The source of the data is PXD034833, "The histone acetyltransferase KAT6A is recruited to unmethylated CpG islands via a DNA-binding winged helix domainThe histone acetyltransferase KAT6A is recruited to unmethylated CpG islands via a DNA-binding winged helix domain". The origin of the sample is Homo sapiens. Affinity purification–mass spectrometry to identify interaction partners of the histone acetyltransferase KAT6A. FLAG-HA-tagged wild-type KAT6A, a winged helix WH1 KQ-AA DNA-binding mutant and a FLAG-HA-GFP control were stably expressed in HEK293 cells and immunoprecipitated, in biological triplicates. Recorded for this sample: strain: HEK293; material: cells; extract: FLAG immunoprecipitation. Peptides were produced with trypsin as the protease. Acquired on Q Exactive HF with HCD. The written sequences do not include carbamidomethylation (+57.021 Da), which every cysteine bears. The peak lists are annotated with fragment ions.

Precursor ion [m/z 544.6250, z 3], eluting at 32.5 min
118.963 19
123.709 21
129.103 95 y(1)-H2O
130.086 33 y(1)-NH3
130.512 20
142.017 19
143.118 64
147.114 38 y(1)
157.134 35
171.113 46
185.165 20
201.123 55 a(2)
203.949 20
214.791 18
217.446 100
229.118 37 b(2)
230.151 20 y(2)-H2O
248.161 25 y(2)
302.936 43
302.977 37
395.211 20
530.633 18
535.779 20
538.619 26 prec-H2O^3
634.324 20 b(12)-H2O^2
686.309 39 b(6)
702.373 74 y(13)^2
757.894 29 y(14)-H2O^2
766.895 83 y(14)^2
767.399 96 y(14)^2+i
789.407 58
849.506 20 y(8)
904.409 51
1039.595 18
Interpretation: VEDREGPSSSKLVTK (confidence 0.90)
Mods: none
Share of listed intensity explained: 52%
Bonds covered: 6 of 14
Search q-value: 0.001
Protein: Protein deacetylase HDAC6 (HDAC6, Q9UBN7)
Precursor neutral mass: 1630.853 Da
Order not shown by the fragments: D3-G6, S8-V13